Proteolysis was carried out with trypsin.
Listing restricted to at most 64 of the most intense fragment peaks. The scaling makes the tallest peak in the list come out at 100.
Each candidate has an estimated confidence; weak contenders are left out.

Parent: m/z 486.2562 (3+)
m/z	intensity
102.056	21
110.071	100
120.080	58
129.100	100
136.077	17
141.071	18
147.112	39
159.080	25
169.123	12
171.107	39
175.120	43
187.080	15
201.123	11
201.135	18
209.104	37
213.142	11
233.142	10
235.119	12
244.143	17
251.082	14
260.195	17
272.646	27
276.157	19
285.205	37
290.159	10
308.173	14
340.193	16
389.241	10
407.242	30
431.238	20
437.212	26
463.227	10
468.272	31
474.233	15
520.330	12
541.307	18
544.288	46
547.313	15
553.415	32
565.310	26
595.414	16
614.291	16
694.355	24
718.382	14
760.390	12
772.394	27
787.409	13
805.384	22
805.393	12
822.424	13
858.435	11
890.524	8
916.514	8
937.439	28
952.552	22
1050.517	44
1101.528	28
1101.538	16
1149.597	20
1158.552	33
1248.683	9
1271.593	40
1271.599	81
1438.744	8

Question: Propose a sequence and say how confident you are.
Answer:
#1 HAVVLDQEKFDR | 99%

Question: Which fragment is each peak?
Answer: 102.056 = imm E | 110.071 = imm H | 120.080 = imm F | 175.120 = y1 | 209.104 = b2 | 290.159 = b3-H2O | 308.173 = b3 | 407.242 = b4 | 437.212 = y3 | 520.330 = b5 | 565.310 = y4 | 694.355 = y5 | 805.384 = y6-NH3 | 822.424 = y6 | 937.439 = y7 | 1050.517 = y8 | 1149.597 = y9

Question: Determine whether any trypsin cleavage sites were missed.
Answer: 1; cleavage was missed after K9.

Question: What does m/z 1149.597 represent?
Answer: The peak at m/z 1149.597 is assigned to y9, which represents the last 9 residues (VLDQEKFDR), charge 1+.

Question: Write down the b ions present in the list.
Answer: b2, b3, b4 and b5.

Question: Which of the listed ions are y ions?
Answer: y1, y3, y4, y5, y6, y7, y8 and y9.